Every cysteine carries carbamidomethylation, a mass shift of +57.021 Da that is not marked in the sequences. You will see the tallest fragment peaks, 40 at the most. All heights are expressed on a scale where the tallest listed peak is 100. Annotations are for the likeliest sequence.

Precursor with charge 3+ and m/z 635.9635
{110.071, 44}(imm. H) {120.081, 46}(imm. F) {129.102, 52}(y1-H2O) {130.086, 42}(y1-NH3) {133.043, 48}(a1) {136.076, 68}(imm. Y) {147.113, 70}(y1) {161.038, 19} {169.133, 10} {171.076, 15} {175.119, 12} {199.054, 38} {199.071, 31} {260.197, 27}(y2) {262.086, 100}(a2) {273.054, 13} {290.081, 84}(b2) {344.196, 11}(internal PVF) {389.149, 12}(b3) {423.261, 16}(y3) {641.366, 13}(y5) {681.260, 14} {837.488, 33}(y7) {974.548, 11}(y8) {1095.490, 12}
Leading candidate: CEVN(deam)GQNEHPVFAYLK, 0.75; else CEVNGQN(deam)EHPVFAYLK, 0.15; else CEVNGQ(deam)NEHPVFAYLK, 0.10
The peaks do not settle the modification site.
Measured neutral mass: 1904.869 Da

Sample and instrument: The sample comes from Homo sapiens. Conditions of this sample: clinical group: histologically normal; time: adult; material: liver; extract: basic reversed-phase peptide fractionation; method: basic reversed-phase fractionation, LTQ Orbitrap Elite; fraction: 22. Protein digestion was performed with trypsin. Note that fragmentation was by HCD.